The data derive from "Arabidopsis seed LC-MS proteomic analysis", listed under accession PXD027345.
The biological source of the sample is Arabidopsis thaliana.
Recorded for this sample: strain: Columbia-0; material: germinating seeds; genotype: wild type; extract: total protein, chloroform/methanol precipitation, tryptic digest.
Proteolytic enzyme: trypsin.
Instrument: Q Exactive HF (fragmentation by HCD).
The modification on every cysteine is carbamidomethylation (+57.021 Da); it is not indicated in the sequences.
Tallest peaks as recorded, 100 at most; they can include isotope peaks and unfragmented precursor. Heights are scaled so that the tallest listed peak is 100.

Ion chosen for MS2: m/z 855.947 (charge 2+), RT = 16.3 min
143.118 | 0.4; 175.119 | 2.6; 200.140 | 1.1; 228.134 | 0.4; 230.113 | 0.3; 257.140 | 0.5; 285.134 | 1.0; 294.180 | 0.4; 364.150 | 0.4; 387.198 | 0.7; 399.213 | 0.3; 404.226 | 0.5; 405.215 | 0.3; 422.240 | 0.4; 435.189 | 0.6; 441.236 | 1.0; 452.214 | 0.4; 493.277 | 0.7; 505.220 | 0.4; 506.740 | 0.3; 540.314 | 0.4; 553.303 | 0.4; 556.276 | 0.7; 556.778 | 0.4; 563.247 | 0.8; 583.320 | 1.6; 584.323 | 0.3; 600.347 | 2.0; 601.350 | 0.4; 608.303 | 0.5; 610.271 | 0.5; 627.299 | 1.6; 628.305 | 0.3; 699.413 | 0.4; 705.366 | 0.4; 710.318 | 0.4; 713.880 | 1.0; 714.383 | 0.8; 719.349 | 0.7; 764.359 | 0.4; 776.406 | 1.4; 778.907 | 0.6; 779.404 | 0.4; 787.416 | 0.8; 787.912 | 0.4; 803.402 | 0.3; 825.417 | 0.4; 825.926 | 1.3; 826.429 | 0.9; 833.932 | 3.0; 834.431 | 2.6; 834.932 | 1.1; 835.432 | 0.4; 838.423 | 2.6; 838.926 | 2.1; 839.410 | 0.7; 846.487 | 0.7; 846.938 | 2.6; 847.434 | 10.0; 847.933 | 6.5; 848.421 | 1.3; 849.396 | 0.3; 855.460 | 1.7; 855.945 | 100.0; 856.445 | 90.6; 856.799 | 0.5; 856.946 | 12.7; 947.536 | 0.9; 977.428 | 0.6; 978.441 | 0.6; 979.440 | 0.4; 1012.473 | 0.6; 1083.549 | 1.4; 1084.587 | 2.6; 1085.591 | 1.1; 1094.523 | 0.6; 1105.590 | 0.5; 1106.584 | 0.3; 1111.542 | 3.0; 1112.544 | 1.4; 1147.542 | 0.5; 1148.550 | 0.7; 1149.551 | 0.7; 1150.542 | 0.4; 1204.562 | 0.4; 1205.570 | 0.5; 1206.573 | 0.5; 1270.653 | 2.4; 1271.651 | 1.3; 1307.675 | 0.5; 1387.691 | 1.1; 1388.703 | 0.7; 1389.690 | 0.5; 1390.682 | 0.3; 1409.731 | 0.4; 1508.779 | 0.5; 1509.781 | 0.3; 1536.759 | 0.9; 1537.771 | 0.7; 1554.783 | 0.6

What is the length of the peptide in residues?
14 residues in total.

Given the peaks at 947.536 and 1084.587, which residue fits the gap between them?
That is a gap of 137.051, so it matches histidine (H) (residue mass 137.059).

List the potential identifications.
HFRGEHTFVPVTQR, probability 0.99

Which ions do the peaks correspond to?
175.119 → y1 +R
404.226 → y3 +TQ
600.347 → y5 +PV
699.413 → y6 +V
846.487 → y7 +F
947.536 → y8 +T
1084.587 → y9 +H
1270.653 → y11 +GE
713.880 → y12++ +R
787.416 → y13++ +F
285.134 → b2 +HF
441.236 → b3 +R
627.299 → b5 +GE
764.359 → b6 +H
1012.473 → b8 +TF
506.740 → b8++
1111.542 → b9 +V
556.276 → b9++
1307.675 → b11 +PV
1536.759 → b13 +TQ
387.198 → y3-NH3
583.320 → y5-NH3
1409.731 → y12-NH3
705.366 → y12-NH3++
778.907 → y13-NH3++
610.271 → b5-NH3
1094.523 → b9-NH3
257.140 → a2
1083.549 → a9
1508.779 → a13
846.938 → prec-H2O++
847.434 → prec-NH3++
855.945 → prec++
230.113 → TQ internal
556.778 → b9++ M+1
584.323 → y5-NH3 M+1
601.350 → y5 M+1
628.305 → b5 M+1
714.383 → y12++ M+1
779.404 → y13-NH3++ M+1
787.912 → y13++ M+1
847.933 → prec-NH3++ M+1
856.445 → prec++ M+1
856.946 → prec++ M+2
1085.591 → y9 M+1
1112.544 → b9 M+1
1271.651 → y11 M+1
1509.781 → a13 M+1
1537.771 → b13 M+1

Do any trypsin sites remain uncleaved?
The peptide has 1, after R3.

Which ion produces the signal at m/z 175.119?
m/z 175.119 is assigned as y1, that is, the last residue (R), charge 1+.

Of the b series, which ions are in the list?
b2, b3, b5, b6, b8, b9, b11 and b13.

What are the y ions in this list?
y1, y3, y5, y6, y7, y8, y9, y11, y12 and y13.